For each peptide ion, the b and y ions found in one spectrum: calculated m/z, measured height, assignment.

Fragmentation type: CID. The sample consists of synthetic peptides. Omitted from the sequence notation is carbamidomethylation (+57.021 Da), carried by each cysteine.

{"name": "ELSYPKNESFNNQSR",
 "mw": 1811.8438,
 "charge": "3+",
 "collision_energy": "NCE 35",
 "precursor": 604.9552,
 "mz": [175.12, 195.61, 243.13, 252.63, 262.15, 309.65, 330.17, 383.19, 390.21, 481.23, 491.22, 493.23, 504.25, 524.75, 548.24, 590.28, 598.29, 612.29, 618.30, 655.31, 660.82, 712.33, 718.38, 742.35, 765.36, 785.87, 819.87, 832.42, 842.41, 852.40, 961.46, 981.44, 1048.49, 1095.48, 1195.56, 1309.61, 1320.63],
 "rel": [56, 18, 290, 106, 635, 475, 74, 1040, 550, 64, 107, 338, 1293, 615, 173, 105, 8, 133, 3025, 150, 10000, 109, 12, 490, 1371, 4656, 108, 18, 53, 409, 51, 44, 113, 35, 55, 3, 2],
 "assignment": ["y1", "y3^2", "b2", "y4^2", "y2", "y5^2", "b3", "y6^2", "y3", "b8^2", "y8^2", "b4", "y4", "b9^2", "y9^2", "b5", "b10^2", "y10^2", "y5", "b11^2", "y11^2", "b12^2", "b6", "y12^2", "y6", "y13^2", "b14^2", "b7", "y14^2", "y7", "b8", "y8", "b9", "y9", "b10", "b11", "y11"]}

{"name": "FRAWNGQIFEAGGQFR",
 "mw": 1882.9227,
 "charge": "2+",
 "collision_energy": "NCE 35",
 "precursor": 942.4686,
 "mz": [304.18, 322.19, 375.21, 450.25, 456.22, 487.25, 507.27, 560.79, 561.29, 564.29, 605.30, 625.31, 635.33, 660.83, 662.33, 675.34, 717.85, 732.36, 755.37, 764.37, 781.88, 790.88, 855.41, 860.42, 868.93, 911.44, 973.50, 1024.52, 1120.57, 1152.58, 1209.60, 1249.61, 1320.65, 1323.64, 1377.67, 1434.69, 1509.72, 1562.75, 1580.76, 1709.82],
 "rel": [753, 171, 513, 300, 86, 76, 513, 127, 364, 1564, 117, 413, 10000, 459, 321, 1125, 201, 842, 371, 2666, 395, 166, 724, 2700, 1066, 8994, 1890, 2761, 1576, 975, 3447, 8472, 1553, 2703, 1019, 867, 1984, 887, 3362, 1671],
 "assignment": ["b2", "y2", "b3", "y3", "y8^2", "b8^2", "y4", "b9^2", "b4", "y5", "y11^2", "b10^2", "y6", "b11^2", "y12^2", "b5", "b13^2", "b6", "y13^2", "y7", "b14^2", "y14^2", "b15^2", "b7", "y15^2", "y8", "b8", "y9", "b9", "y10", "y11", "b10", "b11", "y12", "b12", "b13", "y13", "b14", "y14", "b15"]}

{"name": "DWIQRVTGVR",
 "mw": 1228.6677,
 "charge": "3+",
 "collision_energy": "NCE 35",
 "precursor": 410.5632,
 "mz": [175.12, 216.63, 266.17, 274.19, 302.11, 331.21, 344.22, 350.18, 399.72, 415.20, 432.26, 450.24, 464.79, 478.75, 528.29, 531.32, 543.26, 557.83, 699.36, 798.43, 815.48],
 "rel": [91, 52, 19, 916, 2186, 599, 609, 367, 1173, 57, 898, 537, 10000, 33, 5, 222, 63, 13, 103, 27, 1],
 "assignment": ["y1", "y4^2", "y5^2", "y2", "b2", "y3", "y6^2", "b5^2", "b6^2", "b3", "y4", "b7^2", "y8^2", "b8^2", "b9^2", "y5", "b4", "y9^2", "b5", "b6", "y7"]}

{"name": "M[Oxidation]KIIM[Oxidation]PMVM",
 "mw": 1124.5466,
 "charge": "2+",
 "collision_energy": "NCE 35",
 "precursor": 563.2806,
 "mz": [249.13, 251.66, 276.14, 325.17, 373.70, 380.17, 389.22, 439.22, 477.22, 488.76, 502.31, 624.26, 649.34, 737.34, 746.39, 850.42, 877.43, 976.50, 978.52],
 "rel": [1049, 42, 247, 89, 306, 196, 530, 2260, 2996, 10000, 3047, 2272, 2152, 359, 203, 319, 2103, 1174, 38],
 "assignment": ["y2", "b4^2", "b2", "b5^2", "b6^2", "y3", "b3", "b7^2", "y4", "b8^2", "b4", "y5", "b5", "y6", "b6", "y7", "b7", "b8", "y8"]}

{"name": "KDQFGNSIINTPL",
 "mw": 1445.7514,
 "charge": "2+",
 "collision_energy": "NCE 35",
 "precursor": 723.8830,
 "mz": [229.15, 244.13, 330.20, 345.66, 372.19, 389.18, 444.25, 502.26, 519.26, 557.33, 559.29, 576.28, 609.81, 658.34, 670.41, 690.32, 757.45, 777.35, 871.49, 890.44, 928.51, 1003.52, 1075.58, 1117.56, 1203.64, 1218.61, 1315.66, 1318.66],
 "rel": [3542, 58, 1077, 4, 179, 5, 465, 130, 356, 817, 99, 158, 2620, 558, 250, 604, 319, 409, 102, 2927, 379, 3774, 364, 2041, 76, 10000, 7, 27],
 "assignment": ["y2", "b2", "y3", "b6^2", "b3", "b7^2", "y4", "b9^2", "b4", "y5", "b10^2", "b5", "b11^2", "b12^2", "y6", "b6", "y7", "b7", "y8", "b8", "y9", "b9", "y10", "b10", "y11", "b11", "b12", "y12"]}